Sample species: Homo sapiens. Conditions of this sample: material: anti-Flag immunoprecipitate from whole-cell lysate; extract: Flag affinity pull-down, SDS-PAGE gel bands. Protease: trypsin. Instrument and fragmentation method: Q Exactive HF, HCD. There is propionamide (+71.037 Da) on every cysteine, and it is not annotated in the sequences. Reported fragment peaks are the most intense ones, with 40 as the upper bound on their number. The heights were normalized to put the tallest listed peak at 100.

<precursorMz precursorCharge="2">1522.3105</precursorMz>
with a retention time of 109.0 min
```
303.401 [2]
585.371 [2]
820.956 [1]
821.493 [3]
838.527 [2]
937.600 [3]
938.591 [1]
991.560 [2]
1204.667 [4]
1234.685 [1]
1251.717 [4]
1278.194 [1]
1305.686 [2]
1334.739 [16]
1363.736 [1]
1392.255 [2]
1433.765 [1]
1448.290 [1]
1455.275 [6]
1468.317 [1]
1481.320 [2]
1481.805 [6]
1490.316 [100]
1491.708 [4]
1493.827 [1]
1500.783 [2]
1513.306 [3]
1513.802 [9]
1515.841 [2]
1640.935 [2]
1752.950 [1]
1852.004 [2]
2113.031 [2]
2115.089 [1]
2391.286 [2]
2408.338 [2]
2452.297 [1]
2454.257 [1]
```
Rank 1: LM(ox)DLFPLSELVEFLEANEVPRPVTLR (0.90)
Calculated monoisotopic mass: 3042.6100 Da
Mass error: -1.2 ppm
Explained intensity: 82%
Bonds covered: 11 of 25
Neutral mass: 3042.606 Da
Peak identities: 585.37: y5 | 838.53: y7 | 937.60: y8 | 1251.72: y11 | 1493.83: y13 | 1640.94: y14 | 820.96: y14(2+) | 991.56: y17(2+) | 2408.34: y21 | 1204.67: y21(2+) | 1278.19: y22(2+) | 1334.74: y23(2+) | 1392.26: y24(2+) | 821.49: y7-NH3 | 1234.69: y11-NH3 | 1363.74: y12-NH3 | 1752.95: y15-NH3 | 1852.00: y16-NH3 | 2391.29: y21-NH3 | 1490.32: precursor-CH4SO(2+) | 1513.31: precursor-H2O(2+) | 1513.80: precursor-NH3(2+)